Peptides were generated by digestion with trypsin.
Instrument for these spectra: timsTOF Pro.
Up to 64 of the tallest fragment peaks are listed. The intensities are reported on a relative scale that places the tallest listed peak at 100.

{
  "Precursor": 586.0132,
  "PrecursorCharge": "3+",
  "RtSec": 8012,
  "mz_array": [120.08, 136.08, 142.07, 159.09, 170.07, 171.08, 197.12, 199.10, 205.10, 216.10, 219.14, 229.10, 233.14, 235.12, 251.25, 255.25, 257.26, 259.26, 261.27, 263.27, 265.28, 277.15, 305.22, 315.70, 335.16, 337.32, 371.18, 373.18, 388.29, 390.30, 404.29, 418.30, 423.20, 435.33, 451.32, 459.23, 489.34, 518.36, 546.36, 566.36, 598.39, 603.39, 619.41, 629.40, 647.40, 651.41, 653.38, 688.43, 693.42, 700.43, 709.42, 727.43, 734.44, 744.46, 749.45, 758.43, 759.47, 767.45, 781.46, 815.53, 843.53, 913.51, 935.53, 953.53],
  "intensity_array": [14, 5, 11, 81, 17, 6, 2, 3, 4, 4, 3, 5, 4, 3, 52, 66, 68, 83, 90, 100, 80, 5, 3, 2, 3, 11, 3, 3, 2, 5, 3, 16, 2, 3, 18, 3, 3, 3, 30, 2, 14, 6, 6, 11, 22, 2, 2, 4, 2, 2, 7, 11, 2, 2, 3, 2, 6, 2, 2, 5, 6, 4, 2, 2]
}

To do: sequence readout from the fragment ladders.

The precursor ion (m/z 586.0132, charge 3+) has a neutral mass of 1755.018 Da.

Reading from the C-terminal end, the y series starts at water plus a proton (19.018):
y1 451.32: +432.30 = K(+304.21)
y2 598.39: +147.07 = F
y3 727.43: +129.04 = E
y4 913.51: +186.08 = W
How far from the last y ion to MH+? 842.52 = a stretch that the mass alone does not identify

b ladder as read from the N-terminus, with a proton (1.007) as the base:
b1 418.30: +417.29 = L/I with the terminal +304.21
b2 546.36: +128.06 = Q
b3 647.40: +101.04 = T
b4 744.46: +97.06 = P
b5 843.53: +99.07 = V

Match = [+304.2071]-LQTPVWEFK[+304.2071], mass (calc.) = 1755.022 Da. The masses do not tell L from I, so that choice is not read from the ladders.

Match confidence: 0.99
Peak assignments:
120.08 → imm F
159.09 → imm W
305.22 → cleaved tag
390.30 → a1
418.30 → b1
451.32 → y1
518.36 → a2
546.36 → b2
598.39 → y2
619.41 → a3
629.40 → b3-H2O
647.40 → b3
709.42 → y3-H2O
727.43 → y3
744.46 → b4
815.53 → a5
843.53 → b5
913.51 → y4